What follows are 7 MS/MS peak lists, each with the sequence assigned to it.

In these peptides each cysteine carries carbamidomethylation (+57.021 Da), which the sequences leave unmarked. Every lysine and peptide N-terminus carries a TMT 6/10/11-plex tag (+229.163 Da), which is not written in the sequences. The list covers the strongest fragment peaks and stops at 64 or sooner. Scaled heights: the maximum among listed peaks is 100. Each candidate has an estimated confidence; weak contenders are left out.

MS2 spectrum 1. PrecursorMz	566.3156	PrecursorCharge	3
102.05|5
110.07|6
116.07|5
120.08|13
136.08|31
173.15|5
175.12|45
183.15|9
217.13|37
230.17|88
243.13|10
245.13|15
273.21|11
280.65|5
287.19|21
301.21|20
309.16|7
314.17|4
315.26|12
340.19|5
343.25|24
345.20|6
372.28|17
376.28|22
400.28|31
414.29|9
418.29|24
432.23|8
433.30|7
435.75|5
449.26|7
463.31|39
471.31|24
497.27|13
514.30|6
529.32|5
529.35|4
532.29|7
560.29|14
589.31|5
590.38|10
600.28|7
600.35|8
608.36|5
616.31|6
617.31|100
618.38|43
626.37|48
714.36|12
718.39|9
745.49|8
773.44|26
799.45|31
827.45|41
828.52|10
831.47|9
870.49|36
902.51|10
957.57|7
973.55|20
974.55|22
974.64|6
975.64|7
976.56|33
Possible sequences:
#1 DSQGPLPFYSK, probability 99%
Peak annotations: Imm-F = 120.08 | Imm-Y = 136.08 | cleaved tag = 230.17 | b1 = 345.20 | y1 = 376.28 | b2 = 432.23 | y5++ = 435.75 | y2 = 463.31 | a3 = 532.29 | b3 = 560.29 | a4 = 589.31 | b4-NH3 = 600.28 | y3-H2O = 608.36 | b4 = 617.31 | y3 = 626.37 | b5 = 714.36 | y4 = 773.44 | a6 = 799.45 | b6 = 827.45 | y5 = 870.49

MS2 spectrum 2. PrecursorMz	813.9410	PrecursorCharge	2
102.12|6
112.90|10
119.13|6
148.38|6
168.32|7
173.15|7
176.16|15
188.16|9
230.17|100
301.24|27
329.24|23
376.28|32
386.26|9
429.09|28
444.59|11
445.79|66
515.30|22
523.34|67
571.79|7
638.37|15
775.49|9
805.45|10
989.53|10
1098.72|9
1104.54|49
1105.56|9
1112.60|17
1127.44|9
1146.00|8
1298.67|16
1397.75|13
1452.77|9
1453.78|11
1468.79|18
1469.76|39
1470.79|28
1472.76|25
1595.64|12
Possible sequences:
#1 VGEGGSSSVDFK, probability 99%
Peak annotations: cleaved tag = 230.17 | a1 = 301.24 | b1 = 329.24 | y1 = 376.28 | b2 = 386.26 | b3 = 515.30 | y2 = 523.34 | y3 = 638.37 | b9 = 989.53 | b10 = 1104.54 | y9 = 1112.60

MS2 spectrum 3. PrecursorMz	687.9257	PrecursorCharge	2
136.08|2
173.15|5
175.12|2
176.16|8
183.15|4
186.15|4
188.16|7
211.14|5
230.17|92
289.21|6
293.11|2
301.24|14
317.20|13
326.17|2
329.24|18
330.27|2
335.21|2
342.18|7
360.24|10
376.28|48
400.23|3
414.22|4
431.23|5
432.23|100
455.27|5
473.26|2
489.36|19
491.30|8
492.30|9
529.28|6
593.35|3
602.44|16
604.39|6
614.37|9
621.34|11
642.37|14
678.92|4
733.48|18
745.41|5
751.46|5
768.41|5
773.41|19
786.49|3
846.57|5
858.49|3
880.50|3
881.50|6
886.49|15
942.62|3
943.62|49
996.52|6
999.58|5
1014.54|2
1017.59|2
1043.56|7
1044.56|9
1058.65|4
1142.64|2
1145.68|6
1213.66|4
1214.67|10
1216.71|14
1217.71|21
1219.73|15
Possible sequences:
#1 SDPIMLLK, probability 99%
Peak annotations: int. PI-CO = 183.15 | int. PI = 211.14 | cleaved tag = 230.17 | a1 = 289.21 | b1 = 317.20 | int. DPI = 326.17 | int. PIM = 342.18 | y1 = 376.28 | b2-H2O = 414.22 | b2 = 432.23 | int. PIML = 455.27 | y2 = 489.36 | b3 = 529.28 | y3 = 602.44 | a4 = 614.37 | b4 = 642.37 | precursor-H2O++ = 678.92 | y4 = 733.48 | a5 = 745.41 | b5 = 773.41 | y5 = 846.57 | a6 = 858.49 | b6 = 886.49 | y6 = 943.62 | b7 = 999.58 | y7 = 1058.65

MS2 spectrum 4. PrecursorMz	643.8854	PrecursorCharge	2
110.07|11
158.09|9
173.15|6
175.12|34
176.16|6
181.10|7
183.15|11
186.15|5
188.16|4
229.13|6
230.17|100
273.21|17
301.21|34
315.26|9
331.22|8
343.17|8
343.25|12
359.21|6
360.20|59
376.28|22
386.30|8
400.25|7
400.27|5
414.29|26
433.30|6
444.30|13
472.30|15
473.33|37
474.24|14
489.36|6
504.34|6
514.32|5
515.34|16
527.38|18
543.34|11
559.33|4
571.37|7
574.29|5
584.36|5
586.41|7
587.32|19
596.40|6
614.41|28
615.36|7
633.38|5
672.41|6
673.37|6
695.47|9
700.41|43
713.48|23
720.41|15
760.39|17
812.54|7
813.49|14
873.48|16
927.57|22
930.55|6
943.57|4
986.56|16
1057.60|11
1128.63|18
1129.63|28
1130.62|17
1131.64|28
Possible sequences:
#1 ALLSVVDNAR, probability 99%
Peak annotations: y1-NH3 = 158.09 | y1 = 175.12 | y2-NH3 = 229.13 | cleaved tag = 230.17 | a1 = 273.21 | b1 = 301.21 | y3-NH3 = 343.17 | y3 = 360.20 | a2 = 386.30 | b2 = 414.29 | b3 = 527.38 | y5 = 574.29 | a4 = 586.41 | b4-H2O = 596.40 | b4 = 614.41 | y6 = 673.37 | b5-H2O = 695.47 | b5 = 713.48 | y7 = 760.39 | b6 = 812.54 | y8 = 873.48 | b7 = 927.57 | y9 = 986.56

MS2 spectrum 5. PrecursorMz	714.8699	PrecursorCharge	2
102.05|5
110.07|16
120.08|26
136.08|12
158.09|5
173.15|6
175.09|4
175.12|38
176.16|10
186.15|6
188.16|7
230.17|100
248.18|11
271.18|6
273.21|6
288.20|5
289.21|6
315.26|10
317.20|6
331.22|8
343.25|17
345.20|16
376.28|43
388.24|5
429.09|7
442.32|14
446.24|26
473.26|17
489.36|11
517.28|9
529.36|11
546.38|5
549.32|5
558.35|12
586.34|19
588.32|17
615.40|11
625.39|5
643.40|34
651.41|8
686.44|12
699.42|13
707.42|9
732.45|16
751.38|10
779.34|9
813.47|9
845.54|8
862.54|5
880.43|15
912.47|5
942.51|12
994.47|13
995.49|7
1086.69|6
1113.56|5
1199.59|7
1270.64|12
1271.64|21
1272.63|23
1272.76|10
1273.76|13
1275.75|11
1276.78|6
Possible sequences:
#1 SAEAYENFLR, probability 99%
Peak annotations: Imm-E = 102.05 | Imm-F = 120.08 | Imm-Y = 136.08 | y1-NH3 = 158.09 | y1 = 175.12 | cleaved tag = 230.17 | y2-NH3 = 271.18 | y2 = 288.20 | a1 = 289.21 | b1 = 317.20 | b2 = 388.24 | b3 = 517.28 | y4 = 549.32 | b4 = 588.32 | b5 = 751.38 | b6 = 880.43 | y7 = 912.47 | b7 = 994.47

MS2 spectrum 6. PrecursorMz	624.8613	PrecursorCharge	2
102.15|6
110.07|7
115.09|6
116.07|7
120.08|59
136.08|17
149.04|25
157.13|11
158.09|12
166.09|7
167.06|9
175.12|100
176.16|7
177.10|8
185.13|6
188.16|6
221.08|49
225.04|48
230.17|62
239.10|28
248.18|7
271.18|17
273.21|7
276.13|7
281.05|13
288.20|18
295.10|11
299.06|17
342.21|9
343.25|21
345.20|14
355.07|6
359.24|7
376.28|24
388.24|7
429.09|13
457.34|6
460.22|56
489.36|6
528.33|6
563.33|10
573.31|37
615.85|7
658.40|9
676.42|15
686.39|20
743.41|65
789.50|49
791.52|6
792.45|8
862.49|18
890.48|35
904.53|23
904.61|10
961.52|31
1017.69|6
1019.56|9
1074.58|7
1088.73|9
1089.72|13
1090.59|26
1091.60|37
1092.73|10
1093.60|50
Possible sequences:
#1 DDLLGFALR, probability 99%
Peak annotations: Imm-F = 120.08 | int. AL-CO = 157.13 | y1-NH3 = 158.09 | y1 = 175.12 | int. AL = 185.13 | cleaved tag = 230.17 | y2-NH3 = 271.18 | int. GFA = 276.13 | y2 = 288.20 | y3-NH3 = 342.21 | b1 = 345.20 | y3 = 359.24 | b2 = 460.22 | y5 = 563.33 | b3 = 573.31 | precursor-H2O++ = 615.85 | a4 = 658.40 | y6 = 676.42 | b4 = 686.39 | b5 = 743.41 | y7 = 789.50 | a6 = 862.49 | b6 = 890.48 | y8 = 904.53 | b7 = 961.52

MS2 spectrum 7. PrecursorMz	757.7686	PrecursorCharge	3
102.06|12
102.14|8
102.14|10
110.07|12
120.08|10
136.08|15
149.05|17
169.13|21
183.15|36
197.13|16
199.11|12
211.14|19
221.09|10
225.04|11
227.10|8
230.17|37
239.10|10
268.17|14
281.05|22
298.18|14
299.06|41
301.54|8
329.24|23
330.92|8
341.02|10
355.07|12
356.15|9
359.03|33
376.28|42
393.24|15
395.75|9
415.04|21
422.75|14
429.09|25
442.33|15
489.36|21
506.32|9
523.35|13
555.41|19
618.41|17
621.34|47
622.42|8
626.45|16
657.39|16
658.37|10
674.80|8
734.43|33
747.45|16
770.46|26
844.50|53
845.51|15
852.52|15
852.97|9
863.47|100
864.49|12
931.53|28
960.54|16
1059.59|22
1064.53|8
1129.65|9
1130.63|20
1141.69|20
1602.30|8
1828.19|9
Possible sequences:
#1 YIDLEPVAPLSPEELK, probability 99%
Peak annotations: Imm-E = 102.06 | Imm-Y = 136.08 | cleaved tag = 230.17 | int. PVA = 268.17 | int. PLS = 298.18 | int. PEE = 356.15 | y1 = 376.28 | b1 = 393.24 | y5++ = 422.75 | y2 = 489.36 | b2 = 506.32 | y3 = 618.41 | b3 = 621.34 | b4 = 734.43 | y4 = 747.45 | y5 = 844.50 | b5 = 863.47 | y6 = 931.53 | b6 = 960.54 | b7 = 1059.59 | b8 = 1130.63

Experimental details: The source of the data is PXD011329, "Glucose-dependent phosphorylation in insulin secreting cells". Taxonomy: Rattus norvegicus. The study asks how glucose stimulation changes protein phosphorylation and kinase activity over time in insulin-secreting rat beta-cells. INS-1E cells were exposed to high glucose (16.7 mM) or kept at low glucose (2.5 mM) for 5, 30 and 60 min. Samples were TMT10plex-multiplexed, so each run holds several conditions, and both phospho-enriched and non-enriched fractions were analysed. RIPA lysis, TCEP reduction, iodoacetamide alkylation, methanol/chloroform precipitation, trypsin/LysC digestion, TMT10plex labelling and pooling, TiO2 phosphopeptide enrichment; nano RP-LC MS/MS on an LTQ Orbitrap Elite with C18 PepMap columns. Proteins were proteolysed with trypsin. Instrument for these spectra: LTQ Orbitrap Elite.